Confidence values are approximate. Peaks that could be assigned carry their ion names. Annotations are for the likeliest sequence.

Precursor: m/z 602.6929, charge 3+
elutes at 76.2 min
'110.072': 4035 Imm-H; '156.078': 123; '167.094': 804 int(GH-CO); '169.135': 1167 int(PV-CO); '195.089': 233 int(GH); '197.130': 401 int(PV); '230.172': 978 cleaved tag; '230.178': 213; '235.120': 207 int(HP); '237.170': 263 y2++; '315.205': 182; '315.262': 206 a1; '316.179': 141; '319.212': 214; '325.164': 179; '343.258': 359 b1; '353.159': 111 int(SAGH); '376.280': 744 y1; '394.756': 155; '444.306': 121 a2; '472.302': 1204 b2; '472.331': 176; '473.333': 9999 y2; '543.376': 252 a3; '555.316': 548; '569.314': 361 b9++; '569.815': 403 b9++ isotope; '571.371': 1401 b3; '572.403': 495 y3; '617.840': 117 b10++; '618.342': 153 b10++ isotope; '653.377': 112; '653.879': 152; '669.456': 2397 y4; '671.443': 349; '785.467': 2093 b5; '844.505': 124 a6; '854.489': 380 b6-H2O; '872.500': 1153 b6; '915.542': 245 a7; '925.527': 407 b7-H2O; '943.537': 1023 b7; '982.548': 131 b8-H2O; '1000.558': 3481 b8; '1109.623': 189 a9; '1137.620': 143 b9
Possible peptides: {"(tmt)-IEVVDSAGHPVPK(tmt)": 0.99}
Formula: C76[13C]8H138N18[15N]2O23; Mass error: +6.4 ppm; Matched intensity: 93%; Organism: Desulfitobacterium hafniense; Precursor neutral mass: 1805.057 Da; Stretches of unproven order: V4-D5

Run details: In terms of species, the sample is from Desulfitobacterium hafniense DCB-2. Conditions of this sample: strain: DCB-2; material: cells; extract: OFF-Gel peptide fraction; fraction: 05. Cleavage enzyme: trypsin. The instrument in this experiment was Orbitrap Fusion Lumos; ions were fragmented by HCD.